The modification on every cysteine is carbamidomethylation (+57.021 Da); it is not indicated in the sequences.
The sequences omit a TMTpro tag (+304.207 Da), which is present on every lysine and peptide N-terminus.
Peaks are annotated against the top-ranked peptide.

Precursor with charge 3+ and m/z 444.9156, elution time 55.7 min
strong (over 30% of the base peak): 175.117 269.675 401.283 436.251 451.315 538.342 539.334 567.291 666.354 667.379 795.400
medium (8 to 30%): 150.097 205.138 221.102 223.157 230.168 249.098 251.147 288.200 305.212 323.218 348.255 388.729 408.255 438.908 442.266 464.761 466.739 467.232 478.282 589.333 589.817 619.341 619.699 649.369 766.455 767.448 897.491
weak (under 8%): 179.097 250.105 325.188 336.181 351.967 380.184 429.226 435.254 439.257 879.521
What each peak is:
m/z 175.117: y1
m/z 288.200: y2
m/z 401.283: y3
m/z 538.342: y4
m/z 269.675: y4++
m/z 667.379: y5
m/z 766.455: y6
m/z 897.491: y7
m/z 436.251: b1
m/z 567.291: b2
m/z 666.354: b3
m/z 795.400: b4
m/z 649.369: y5-H2O
m/z 325.188: y5-H2O++
m/z 408.255: a1
m/z 438.908: precursor-H2O+++
m/z 251.147: int(HL)
m/z 305.212: intact tag
Call: MMVEHLLR (prob. 0.99)
Modifications: only the fixed ones | Share of listed intensity explained: 67% | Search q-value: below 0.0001 | Measured neutral mass: 1331.725 Da | Order taken from the database: none

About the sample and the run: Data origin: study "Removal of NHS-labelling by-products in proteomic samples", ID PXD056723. Species listed for the study: Homo sapiens and Bos taurus. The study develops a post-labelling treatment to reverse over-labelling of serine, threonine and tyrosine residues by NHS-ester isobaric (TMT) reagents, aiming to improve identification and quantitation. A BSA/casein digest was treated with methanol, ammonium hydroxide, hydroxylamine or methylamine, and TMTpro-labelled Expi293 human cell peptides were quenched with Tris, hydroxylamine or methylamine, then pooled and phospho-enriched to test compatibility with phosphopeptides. Recorded for this sample: strain: Expi293; material: cell line tryptic peptides; treatment: Tris quench. Digestion: trypsin. Acquisition: HCD on Orbitrap Ascend.